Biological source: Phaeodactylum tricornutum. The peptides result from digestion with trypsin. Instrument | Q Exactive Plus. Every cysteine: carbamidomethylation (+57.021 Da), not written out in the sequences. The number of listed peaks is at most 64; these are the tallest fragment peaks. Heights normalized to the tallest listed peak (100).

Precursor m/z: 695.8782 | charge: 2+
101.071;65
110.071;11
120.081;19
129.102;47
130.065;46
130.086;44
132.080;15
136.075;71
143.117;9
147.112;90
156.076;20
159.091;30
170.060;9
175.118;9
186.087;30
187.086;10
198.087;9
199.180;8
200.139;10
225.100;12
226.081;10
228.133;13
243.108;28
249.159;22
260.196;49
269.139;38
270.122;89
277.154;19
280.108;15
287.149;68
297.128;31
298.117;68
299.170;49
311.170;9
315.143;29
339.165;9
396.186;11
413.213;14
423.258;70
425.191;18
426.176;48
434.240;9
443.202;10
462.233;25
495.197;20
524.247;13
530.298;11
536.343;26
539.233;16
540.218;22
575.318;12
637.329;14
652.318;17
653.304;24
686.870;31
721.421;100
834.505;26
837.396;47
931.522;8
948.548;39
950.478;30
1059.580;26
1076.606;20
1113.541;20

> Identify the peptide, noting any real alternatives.
QWQNIGQIYIK (confidence 99%)

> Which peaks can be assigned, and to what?
y6 = 721.421, y1 = 147.112, immonium Y = 136.075, y3 = 423.258, a2 = 287.149, b2-NH3 = 298.117, a1 = 101.071, int. IGQ = 299.170, y2 = 260.196, b3-NH3 = 426.176, y1-H2O = 129.102, b7-H2O = 837.396, y1-NH3 = 130.086, y8 = 948.548, prec-H2O^2 = 686.870, immonium W = 159.091, int. GQ = 186.087, b8-H2O = 950.478, b2 = 315.143, int. QN = 243.108, y4 = 536.343, y7 = 834.505, y9-NH3 = 1059.580, int. GQIY = 462.233, b5-NH3 = 653.304, int. IY-CO = 249.159, b4-NH3 = 540.218, b9-H2O = 1113.541, y9 = 1076.606, int. IY = 277.154, b3-H2O = 425.191, b5-H2O = 652.318, b4-H2O = 539.233, int. QNIG = 413.213, int. NI = 228.133, y9-NH3^2 = 530.298, b3 = 443.202, int. NI-CO = 200.139, y8-NH3 = 931.522

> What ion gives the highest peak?
m/z 721.421 is labelled y6, which refers to the last 6 residues (GQIYIK), charge 1+.

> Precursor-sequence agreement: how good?
The calculated value is m/z 695.8775, and the resulting error is +1.0 ppm.